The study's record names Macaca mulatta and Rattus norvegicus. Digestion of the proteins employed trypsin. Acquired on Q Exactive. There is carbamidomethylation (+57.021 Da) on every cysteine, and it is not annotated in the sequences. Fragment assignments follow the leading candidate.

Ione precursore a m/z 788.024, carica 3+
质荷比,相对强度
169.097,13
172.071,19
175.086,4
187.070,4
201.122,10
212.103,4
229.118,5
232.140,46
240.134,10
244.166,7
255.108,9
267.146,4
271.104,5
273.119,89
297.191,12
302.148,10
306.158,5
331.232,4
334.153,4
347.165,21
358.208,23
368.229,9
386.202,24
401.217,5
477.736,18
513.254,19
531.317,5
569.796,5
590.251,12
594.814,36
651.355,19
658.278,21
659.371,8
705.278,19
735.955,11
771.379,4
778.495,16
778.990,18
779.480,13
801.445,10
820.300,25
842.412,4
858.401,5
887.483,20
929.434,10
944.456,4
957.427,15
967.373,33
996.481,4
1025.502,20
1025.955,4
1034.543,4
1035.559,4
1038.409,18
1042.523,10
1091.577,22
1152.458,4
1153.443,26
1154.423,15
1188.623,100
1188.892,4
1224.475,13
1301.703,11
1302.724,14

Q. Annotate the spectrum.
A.
b2: 169.097
y2: 232.140
b3: 240.134
int. PAK: 297.191
y3: 347.165
b4: 368.229
b11(2+): 513.254
b12(2+): 569.796
y5: 590.251
y6: 705.278
y7: 820.300
y8: 967.373
b11: 1025.502
y9: 1038.409
y10: 1153.443
y11: 1224.475

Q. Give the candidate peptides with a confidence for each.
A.
  APAKPPGSGFDLADAFDDQDN(deam)GR (prob. 99%)

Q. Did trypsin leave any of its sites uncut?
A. The peptide contains none.

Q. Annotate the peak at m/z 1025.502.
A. m/z 1025.502 = b11; the first 11 residues (APAKPPGSGFD), charge 1+.

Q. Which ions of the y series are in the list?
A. y2, y3, y5, y6, y7, y8, y9, y10 and y11.